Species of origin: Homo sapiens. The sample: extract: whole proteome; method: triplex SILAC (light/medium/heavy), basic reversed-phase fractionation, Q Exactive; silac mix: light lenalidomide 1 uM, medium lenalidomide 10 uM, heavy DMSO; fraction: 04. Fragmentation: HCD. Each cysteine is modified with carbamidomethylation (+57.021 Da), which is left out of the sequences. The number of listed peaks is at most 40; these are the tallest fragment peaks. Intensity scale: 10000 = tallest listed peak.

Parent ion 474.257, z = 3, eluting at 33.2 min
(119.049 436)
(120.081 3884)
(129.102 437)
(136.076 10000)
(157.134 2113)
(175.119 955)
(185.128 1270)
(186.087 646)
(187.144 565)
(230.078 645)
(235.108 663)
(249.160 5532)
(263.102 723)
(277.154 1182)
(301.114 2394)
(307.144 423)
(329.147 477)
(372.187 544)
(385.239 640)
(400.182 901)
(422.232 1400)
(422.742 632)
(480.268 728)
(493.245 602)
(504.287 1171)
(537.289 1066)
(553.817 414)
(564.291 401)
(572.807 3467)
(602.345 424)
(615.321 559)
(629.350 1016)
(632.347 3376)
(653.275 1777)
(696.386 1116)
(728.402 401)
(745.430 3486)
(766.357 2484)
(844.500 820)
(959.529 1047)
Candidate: YLANDVIQNSKR
Chance of being right: 0.99
Modifications: none
Elemental formula: C61H101N19O20
Monoisotopic mass: 1419.7470 Da
Explained intensity: 72%
Neutral mass: 1419.749 Da
Residues whose order the peaks leave open: N9-K11
Assignments:
(119.049 436) n/a
(120.081 3884) n/a
(129.102 437) n/a
(136.076 10000) immonium Y
(157.134 2113) internal-LA-CO
(175.119 955) y1
(185.128 1270) internal-LA
(186.087 646) internal-AN
(187.144 565) n/a
(230.078 645) internal-ND
(235.108 663) n/a
(249.160 5532) a2
(263.102 723) n/a
(277.154 1182) b2
(301.114 2394) internal-AND
(307.144 423) n/a
(329.147 477) internal-NDV
(372.187 544) n/a
(385.239 640) n/a
(400.182 901) internal-ANDV
(422.232 1400) n/a
(422.742 632) n/a
(480.268 728) y8²⁺
(493.245 602) n/a
(504.287 1171) y4
(537.289 1066) y9²⁺
(553.817 414) n/a
(564.291 401) y10-NH3²⁺
(572.807 3467) y10²⁺
(602.345 424) n/a
(615.321 559) y5-NH3
(629.350 1016) y11²⁺
(632.347 3376) y5
(653.275 1777) n/a
(696.386 1116) n/a
(728.402 401) y6-NH3
(745.430 3486) y6
(766.357 2484) n/a
(844.500 820) y7
(959.529 1047) y8